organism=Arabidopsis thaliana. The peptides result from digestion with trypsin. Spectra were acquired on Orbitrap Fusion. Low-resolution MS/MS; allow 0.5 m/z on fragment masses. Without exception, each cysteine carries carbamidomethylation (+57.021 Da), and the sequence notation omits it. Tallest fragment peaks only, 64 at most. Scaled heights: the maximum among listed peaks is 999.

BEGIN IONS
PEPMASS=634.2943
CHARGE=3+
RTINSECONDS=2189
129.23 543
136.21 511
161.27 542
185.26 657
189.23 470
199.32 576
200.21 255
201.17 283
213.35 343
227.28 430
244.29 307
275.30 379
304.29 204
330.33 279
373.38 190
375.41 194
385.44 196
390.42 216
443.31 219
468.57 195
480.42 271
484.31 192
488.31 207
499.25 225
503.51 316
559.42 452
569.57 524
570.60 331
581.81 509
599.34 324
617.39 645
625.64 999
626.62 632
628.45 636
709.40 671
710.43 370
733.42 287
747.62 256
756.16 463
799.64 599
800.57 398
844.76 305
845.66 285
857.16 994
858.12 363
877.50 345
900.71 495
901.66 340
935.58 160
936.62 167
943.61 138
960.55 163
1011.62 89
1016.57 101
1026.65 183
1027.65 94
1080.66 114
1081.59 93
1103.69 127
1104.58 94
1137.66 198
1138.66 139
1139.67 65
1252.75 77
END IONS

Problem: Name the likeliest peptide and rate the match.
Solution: {"TSDSNGSDGPYSMVLDKK": "high"}

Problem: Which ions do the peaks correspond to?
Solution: y16++ at 857.16 | parent-H2O+++ at 628.45 | y15++ at 799.64 | a2 at 161.27 | y10++ at 569.57 | imm(Y) at 136.21 | y17++ at 900.71 | b2 at 189.23 | y14++ or b15++ at 756.16 | y2 at 275.30 | y4 at 503.51 | y6 at 733.42 | y3 at 390.42 | b5-NH3 at 488.31 | b3 at 304.29 | y10 at 1137.66 | y10 M+1 at 1138.66 | y9 at 1080.66 | y9 M+1 at 1081.59 | y11 at 1252.75

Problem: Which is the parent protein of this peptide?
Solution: EP1-like glycoprotein 2 (At1g78830, Q9ZVA2), residues 187 to 204; the same sequence is also encoded elsewhere (other genes: 1).

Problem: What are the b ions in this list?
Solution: b2 and b3.